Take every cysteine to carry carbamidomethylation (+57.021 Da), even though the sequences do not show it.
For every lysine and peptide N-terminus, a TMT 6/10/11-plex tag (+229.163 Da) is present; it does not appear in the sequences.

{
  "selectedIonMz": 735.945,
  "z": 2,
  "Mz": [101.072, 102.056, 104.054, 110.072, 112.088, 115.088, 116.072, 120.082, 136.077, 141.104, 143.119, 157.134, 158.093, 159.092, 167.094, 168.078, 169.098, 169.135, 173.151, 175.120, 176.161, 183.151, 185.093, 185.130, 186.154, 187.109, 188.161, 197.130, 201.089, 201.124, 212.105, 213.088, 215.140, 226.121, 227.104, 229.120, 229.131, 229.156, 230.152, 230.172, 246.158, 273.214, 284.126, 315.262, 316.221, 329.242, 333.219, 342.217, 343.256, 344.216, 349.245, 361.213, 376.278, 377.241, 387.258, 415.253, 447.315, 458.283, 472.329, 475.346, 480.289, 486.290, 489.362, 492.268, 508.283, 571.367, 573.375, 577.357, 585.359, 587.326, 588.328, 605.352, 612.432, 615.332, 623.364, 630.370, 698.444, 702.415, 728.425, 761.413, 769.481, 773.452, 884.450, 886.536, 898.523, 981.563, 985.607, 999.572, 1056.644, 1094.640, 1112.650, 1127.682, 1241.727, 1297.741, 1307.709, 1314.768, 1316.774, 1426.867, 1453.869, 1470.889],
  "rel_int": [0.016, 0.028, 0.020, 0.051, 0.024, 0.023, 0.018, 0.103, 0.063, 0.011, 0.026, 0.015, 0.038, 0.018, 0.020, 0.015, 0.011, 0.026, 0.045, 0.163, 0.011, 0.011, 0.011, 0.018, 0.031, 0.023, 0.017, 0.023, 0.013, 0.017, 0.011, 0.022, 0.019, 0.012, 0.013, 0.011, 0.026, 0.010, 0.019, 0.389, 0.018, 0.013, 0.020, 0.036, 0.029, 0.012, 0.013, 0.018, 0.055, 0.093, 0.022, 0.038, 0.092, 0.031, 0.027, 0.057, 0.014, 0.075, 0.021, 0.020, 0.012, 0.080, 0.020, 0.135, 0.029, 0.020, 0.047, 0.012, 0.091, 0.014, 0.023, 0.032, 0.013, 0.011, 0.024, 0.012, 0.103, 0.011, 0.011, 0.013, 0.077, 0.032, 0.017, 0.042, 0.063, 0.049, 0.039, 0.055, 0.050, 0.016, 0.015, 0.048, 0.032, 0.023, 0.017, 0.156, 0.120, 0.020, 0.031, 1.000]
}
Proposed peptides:
1. NAAVLAETLIAR (prob. 99%)
Mods: only the fixed ones
Share of listed intensity explained: 58%
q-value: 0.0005
Taxon: Cupriavidus necator
Precursor neutral mass: 1469.875 Da
Peak identities: immonium E (102.056); immonium R-NH3 (112.088); y1-NH3 (158.093); y1 (175.120); y2-NH3 (229.131); tag ion (230.172); y2 (246.158); a1 (316.221); y3-NH3 (342.217); b1 (344.216); a2 (387.258); b2 (415.253); y4 (472.329); b3 (486.290); y5 (573.375); b4 (585.359); b5 (698.444); y6 (702.415); b6 (769.481); y7 (773.452); y8 (886.536); b7 (898.523); b8-H2O (981.563); y9 (985.607); b8 (999.572); y10 (1056.644); b9-H2O (1094.640); b9 (1112.650); y11 (1127.682); p (1470.889)

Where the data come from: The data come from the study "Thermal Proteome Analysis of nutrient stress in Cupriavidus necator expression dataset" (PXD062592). Origin (species): Cupriavidus necator H16. Conditions of this sample: strain: H16; material: cells. The peptides come from proteins digested with trypsin. Measurements were performed with Q Exactive as the instrument. Where isotope peaks gave a fragment's charge, it was converted to its singly charged m/z.